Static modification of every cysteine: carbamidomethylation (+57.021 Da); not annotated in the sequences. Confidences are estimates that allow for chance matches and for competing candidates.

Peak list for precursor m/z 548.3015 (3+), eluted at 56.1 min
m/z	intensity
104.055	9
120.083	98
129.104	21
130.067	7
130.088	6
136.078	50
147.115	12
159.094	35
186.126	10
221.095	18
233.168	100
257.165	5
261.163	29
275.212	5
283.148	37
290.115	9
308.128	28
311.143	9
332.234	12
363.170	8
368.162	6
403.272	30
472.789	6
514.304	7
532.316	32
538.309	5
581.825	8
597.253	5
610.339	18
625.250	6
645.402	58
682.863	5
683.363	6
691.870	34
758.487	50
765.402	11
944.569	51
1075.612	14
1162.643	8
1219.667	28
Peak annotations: 104.055 [M immonium], 120.083 [F immonium], 129.104 [y1-H2O], 130.088 [y1-NH3], 136.078 [Y immonium], 147.115 [y1], 159.094 [W immonium], 186.126 [internal GK], 221.095 [internal YG], 233.168 [a2], 257.165 [internal AGK], 261.163 [b2], 275.212 [y2], 283.148 [internal FY-CO], 290.115 [internal YGS-H2O], 308.128 [internal YGS], 311.143 [internal FY], 332.234 [y3], 403.272 [y4], 472.789 [y8 2+], 514.304 [y5-H2O], 532.316 [y5], 538.309 [y9 2+], 581.825 [y10 2+], 610.339 [y11 2+], 645.402 [y6], 682.863 [y12-H2O 2+], 683.363 [y12-NH3 2+], 691.870 [y12 2+], 758.487 [y7], 765.402 [y13 2+], 944.569 [y8], 1075.612 [y9], 1162.643 [y10], 1219.667 [y11]
Matches: {"IFYGSMWLLEAGKK": "almost certain"}
PTMs: none; Theoretical neutral mass: 1641.8589 Da; Error: +14.5 ppm; Explained intensity: 97%; Bonds covered: 13 of 13; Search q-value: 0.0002; Protein: NADH:ubiquinone reductase (non-electrogenic) (RAK27_12665, A0AAW9KBH1); Location: 432-445

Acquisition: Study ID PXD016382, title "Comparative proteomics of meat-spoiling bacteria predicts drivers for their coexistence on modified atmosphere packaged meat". Sample details: material: bacterial cells; medium: meat simulation medium; time: exponential growth phase. Digestion enzyme: trypsin. Fragmentation was carried out by HCD, with Q Exactive HF-X as the instrument.